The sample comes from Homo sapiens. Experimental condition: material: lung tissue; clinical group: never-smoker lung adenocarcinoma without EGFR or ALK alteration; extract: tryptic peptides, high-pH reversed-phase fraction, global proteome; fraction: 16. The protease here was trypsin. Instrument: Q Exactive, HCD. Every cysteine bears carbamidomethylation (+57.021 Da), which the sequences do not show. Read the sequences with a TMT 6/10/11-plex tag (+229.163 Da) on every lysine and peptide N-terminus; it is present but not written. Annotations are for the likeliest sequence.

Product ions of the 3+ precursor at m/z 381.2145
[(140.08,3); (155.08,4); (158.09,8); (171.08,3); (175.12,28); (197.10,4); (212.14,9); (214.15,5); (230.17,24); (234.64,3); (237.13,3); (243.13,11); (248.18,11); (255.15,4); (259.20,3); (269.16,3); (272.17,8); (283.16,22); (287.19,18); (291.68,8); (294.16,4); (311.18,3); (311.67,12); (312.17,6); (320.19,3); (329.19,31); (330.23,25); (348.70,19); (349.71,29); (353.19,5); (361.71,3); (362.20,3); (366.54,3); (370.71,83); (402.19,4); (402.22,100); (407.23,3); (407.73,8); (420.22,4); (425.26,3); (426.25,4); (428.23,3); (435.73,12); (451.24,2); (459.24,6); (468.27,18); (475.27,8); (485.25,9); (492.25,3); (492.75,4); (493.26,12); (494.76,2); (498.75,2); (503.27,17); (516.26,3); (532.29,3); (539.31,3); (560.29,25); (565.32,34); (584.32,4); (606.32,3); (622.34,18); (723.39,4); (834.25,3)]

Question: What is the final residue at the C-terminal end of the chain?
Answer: Arginine (R)

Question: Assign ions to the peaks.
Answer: {"155.08": "int GP", "158.09": "y_1-NH3", "175.12": "y_1", "230.17": "tag ion", "234.64": "y_4-NH3^2", "255.15": "y_2-NH3", "259.20": "a_1", "272.17": "y_2", "283.16": "y_5-NH3^2", "287.19": "b_1", "291.68": "y_5^2", "311.18": "y_3-H2O", "311.67": "y_6-NH3^2", "312.17": "y_3-NH3", "320.19": "y_6^2", "329.19": "y_3", "361.71": "y_7-H2O^2", "362.20": "y_7-NH3^2", "370.71": "y_7^2", "402.22": "b_2", "407.23": "b_6^2", "428.23": "y_8^2", "435.73": "b_7^2", "468.27": "y_4-NH3", "475.27": "a_3", "485.25": "b_3-H2O", "503.27": "b_3", "532.29": "a_4", "560.29": "b_4", "565.32": "y_5-NH3", "622.34": "y_6-NH3", "723.39": "y_7-NH3"}

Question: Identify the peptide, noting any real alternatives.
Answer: GDTGPRGPR [99%]

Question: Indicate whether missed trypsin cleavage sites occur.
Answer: Cleavage did not occur after R6; the total is 1.